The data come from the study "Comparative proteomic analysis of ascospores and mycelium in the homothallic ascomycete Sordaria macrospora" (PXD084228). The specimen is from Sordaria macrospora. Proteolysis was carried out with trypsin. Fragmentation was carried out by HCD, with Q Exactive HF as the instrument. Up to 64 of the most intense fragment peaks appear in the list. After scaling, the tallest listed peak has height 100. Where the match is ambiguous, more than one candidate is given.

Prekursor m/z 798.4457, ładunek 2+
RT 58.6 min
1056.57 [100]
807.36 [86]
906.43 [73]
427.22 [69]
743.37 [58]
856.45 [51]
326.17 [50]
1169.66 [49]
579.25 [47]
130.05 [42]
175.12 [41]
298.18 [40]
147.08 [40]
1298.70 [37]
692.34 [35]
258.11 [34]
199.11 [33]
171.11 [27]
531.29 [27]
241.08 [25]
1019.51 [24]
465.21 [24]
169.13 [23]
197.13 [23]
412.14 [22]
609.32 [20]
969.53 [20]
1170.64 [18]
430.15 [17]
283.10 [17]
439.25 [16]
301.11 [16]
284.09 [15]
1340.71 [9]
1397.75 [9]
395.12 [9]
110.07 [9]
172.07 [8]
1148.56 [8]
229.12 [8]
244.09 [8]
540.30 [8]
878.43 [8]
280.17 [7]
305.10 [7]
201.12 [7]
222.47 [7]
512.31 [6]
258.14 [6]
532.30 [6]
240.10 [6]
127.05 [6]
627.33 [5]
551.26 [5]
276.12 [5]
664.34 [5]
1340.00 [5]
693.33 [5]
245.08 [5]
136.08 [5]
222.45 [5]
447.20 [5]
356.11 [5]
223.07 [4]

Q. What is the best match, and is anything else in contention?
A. TPVEISILPDQIDR (90%)

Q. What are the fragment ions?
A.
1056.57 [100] [y9]
807.36 [86] [n/a]
906.43 [73] [n/a]
427.22 [69] [b4]
743.37 [58] [y6]
856.45 [51] [y7]
326.17 [50] [internal PVE]
1169.66 [49] [y10]
579.25 [47] [n/a]
130.05 [42] [n/a]
175.12 [41] [y1]
298.18 [40] [b3]
147.08 [40] [n/a]
1298.70 [37] [y11]
692.34 [35] [n/a]
258.11 [34] [n/a]
199.11 [33] [b2]
171.11 [27] [a2]
531.29 [27] [y4]
241.08 [25] [n/a]
1019.51 [24] [n/a]
465.21 [24] [n/a]
169.13 [23] [internal PV-28]
197.13 [23] [internal PV]
412.14 [22] [n/a]
609.32 [20] [b6-18]
969.53 [20] [y8]
1170.64 [18] [n/a]
430.15 [17] [n/a]
283.10 [17] [n/a]
439.25 [16] [internal PVEI]
301.11 [16] [n/a]
284.09 [15] [n/a]
1340.71 [9] [n/a]
1397.75 [9] [n/a]
395.12 [9] [n/a]
110.07 [9] [n/a]
172.07 [8] [n/a]
1148.56 [8] [n/a]
229.12 [8] [internal VE]
244.09 [8] [internal DQ]
540.30 [8] [b5]
878.43 [8] [n/a]
280.17 [7] [b3-18]
305.10 [7] [n/a]
201.12 [7] [internal IS]
222.47 [7] [n/a]
512.31 [6] [a5]
258.14 [6] [n/a]
532.30 [6] [n/a]
240.10 [6] [n/a]
127.05 [6] [n/a]
627.33 [5] [b6]
551.26 [5] [n/a]
276.12 [5] [n/a]
664.34 [5] [n/a]
1340.00 [5] [n/a]
693.33 [5] [n/a]
245.08 [5] [n/a]
136.08 [5] [n/a]
222.45 [5] [n/a]
447.20 [5] [n/a]
356.11 [5] [n/a]
223.07 [4] [n/a]

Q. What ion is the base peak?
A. You are looking at y9 at m/z 1056.57, which corresponds to the last 9 residues (SILPDQIDR), charge 1+.

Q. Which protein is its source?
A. Protein arginine N-methyltransferase (SMACR_02353, A0A8S8ZTB2), residues 703 to 716.

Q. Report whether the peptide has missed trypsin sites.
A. No.

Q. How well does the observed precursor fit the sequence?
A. Compared with the calculated m/z (798.4356), the error amounts to +12.7 ppm.